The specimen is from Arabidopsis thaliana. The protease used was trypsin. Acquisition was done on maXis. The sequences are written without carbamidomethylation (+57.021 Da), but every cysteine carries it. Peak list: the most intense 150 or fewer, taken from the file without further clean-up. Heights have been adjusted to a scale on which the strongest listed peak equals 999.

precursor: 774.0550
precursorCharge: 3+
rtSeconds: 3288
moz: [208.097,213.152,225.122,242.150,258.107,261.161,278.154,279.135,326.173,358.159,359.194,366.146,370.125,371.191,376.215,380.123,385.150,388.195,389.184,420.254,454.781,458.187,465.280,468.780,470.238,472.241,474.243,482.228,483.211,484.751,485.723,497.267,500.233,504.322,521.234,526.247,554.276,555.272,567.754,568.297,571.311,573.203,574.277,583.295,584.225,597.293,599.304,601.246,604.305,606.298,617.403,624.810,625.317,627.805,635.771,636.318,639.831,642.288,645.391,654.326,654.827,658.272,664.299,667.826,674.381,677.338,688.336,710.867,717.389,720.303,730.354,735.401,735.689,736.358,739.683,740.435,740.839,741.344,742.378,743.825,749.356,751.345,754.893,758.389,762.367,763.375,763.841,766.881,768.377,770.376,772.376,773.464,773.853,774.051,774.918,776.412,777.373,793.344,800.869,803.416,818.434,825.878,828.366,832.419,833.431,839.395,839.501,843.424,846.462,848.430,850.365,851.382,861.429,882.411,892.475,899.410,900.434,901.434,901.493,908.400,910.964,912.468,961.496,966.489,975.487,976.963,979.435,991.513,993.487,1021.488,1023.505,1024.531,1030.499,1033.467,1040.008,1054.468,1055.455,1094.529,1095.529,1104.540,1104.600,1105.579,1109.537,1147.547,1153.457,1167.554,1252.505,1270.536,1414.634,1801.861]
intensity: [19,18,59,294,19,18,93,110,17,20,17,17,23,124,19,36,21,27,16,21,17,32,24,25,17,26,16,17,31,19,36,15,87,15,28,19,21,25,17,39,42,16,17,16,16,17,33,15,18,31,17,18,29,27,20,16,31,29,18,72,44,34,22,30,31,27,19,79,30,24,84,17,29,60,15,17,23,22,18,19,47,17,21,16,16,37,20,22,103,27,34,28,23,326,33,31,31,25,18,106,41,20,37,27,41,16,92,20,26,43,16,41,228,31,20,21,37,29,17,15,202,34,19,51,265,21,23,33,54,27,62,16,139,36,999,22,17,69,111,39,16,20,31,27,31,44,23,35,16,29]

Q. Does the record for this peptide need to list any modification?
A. No.

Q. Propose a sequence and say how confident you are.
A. LQEEVDSVIGDRFPTIQDMK (confidence 99%)

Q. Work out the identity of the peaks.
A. y18(2+) 1040.008, parent(3+) 774.051, b2 242.150, y17(2+) 975.487, y15(2+) 861.429, y16(2+) 910.964, b3 371.191, y19-NH3(2+) 1095.529, parent-NH3(3+) 768.377, y2 278.154, b4 500.233, y12(2+) 710.867, y11(2+) 654.326, b13-NH3(2+) 736.358, b2-NH3 225.122, y17-H2O(2+) 966.489, b11-H2O 1167.554, y11(2+)+i 654.827, a5 571.311, y9(2+) 568.297, b8 900.434, b5 599.304, b4-NH3 483.211, b8+i 901.434, y4 521.234, y7 832.419, a4 472.241, int. EEV 358.159, int. QE 258.107, b4-H2O 482.228

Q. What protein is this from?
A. Protein LUTEIN DEFICIENT 5, chloroplastic (CYP97A3, Q93VK5), residues 403 to 422 (shared; other genes: 1).

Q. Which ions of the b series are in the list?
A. b2, b3, b4, b5 and b8.

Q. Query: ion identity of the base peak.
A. mz=1040.008; ion=y18(2+); description=the last 18 residues (EEVDSVIGDRFPTIQDMK), charge 2+